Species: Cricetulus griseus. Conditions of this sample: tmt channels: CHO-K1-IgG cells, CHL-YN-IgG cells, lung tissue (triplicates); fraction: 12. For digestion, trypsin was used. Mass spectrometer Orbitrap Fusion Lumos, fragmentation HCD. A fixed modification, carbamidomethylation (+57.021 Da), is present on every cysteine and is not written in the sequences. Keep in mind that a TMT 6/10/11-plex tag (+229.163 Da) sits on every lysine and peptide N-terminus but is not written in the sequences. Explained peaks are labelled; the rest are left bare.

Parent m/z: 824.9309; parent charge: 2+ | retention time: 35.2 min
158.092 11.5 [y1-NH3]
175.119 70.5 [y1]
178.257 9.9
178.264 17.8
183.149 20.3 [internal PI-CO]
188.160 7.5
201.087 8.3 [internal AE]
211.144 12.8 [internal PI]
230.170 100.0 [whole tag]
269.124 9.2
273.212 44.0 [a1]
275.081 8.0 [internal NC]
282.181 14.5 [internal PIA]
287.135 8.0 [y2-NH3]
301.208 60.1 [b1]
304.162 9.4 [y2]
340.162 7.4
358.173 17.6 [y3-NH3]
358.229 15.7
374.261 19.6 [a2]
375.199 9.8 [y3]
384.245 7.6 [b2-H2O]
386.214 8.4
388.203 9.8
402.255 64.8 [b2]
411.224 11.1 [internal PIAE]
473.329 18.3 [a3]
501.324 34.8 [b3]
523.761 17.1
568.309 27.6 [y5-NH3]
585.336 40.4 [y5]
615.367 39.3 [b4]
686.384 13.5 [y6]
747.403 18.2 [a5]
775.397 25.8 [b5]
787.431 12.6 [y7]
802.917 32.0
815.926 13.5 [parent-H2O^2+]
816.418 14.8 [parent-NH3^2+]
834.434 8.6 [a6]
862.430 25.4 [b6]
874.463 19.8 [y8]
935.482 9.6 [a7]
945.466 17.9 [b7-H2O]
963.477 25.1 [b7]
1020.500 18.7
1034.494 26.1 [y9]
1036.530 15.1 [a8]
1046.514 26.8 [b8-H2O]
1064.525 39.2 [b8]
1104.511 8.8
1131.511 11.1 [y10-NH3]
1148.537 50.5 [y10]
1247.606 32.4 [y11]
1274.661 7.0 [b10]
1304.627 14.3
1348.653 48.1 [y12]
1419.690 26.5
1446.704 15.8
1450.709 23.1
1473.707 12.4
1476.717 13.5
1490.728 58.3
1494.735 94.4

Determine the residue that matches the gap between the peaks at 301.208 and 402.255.
Spacing 101.047 -> threonine (T), residue mass 101.048.

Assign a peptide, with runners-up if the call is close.
ATVNCSTTPIAER
Confidence: 99%

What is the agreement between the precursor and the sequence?
A theoretical m/z of 824.9299 puts the error at +1.2 ppm.

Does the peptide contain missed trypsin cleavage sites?
Zero.

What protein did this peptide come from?
Nuclear pore complex protein Nup88 isoform X2 (Nup88, A0A8C2QGG9), residues 158 to 170 (other genes whose proteins hold it: 1).

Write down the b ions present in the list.
b1, b2, b3, b4, b5, b6, b7, b8 and b10.